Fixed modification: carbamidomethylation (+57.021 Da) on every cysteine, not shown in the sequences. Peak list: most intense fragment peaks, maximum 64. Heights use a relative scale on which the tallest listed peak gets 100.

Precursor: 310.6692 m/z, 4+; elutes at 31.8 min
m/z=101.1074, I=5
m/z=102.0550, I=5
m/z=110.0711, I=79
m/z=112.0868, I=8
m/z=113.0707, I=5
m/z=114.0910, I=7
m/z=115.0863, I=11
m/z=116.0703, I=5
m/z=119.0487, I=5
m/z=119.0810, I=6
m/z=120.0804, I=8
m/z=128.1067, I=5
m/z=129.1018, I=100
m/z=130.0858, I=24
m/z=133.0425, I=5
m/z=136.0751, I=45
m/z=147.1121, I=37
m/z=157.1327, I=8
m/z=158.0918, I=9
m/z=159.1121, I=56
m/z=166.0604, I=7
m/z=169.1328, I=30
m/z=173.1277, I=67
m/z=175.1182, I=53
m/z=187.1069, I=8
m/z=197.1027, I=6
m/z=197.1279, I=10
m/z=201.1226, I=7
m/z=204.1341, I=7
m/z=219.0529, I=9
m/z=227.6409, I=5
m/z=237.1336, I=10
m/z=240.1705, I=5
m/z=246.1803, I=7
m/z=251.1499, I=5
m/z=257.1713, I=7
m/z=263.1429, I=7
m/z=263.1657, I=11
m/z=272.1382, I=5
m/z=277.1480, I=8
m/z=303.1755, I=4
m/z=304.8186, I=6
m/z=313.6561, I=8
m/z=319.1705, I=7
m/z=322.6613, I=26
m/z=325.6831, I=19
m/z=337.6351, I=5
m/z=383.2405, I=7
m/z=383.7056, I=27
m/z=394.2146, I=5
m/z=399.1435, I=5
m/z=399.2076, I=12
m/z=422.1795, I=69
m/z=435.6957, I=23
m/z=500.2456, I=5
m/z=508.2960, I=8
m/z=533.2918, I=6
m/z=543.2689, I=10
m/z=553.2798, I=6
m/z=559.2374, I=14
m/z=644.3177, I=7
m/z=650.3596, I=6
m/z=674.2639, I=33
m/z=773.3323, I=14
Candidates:
1) IKKPVDCSHR	99%
Modifications: only the fixed ones; Monoisotopic mass: 1238.6554 Da; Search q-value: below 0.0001; Protein's organism: Homo sapiens; Order taken from the database: I1-K3, S8-H9
Assigned peaks: y1 175.1182, y3 399.2076, y4 559.2374, y5 674.2639, y5^2 337.6351, y6 773.3323, y7^2 435.6957, y1-17 158.0918, immonium K 101.1074, immonium H 110.0711, immonium R-17 112.0868, immonium C(cam) 133.0425

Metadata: The study's record names Mycobacterium tuberculosis and Homo sapiens. Proteomic survey of sputum and blood plasma from people with active tuberculosis, latent tuberculosis and healthy individuals, aiming to find biomarkers that distinguish infection outcomes. Sample details: extract: FASP tryptic digest. enzyme=trypsin. MS instrument: Q Exactive | fragmentation: HCD.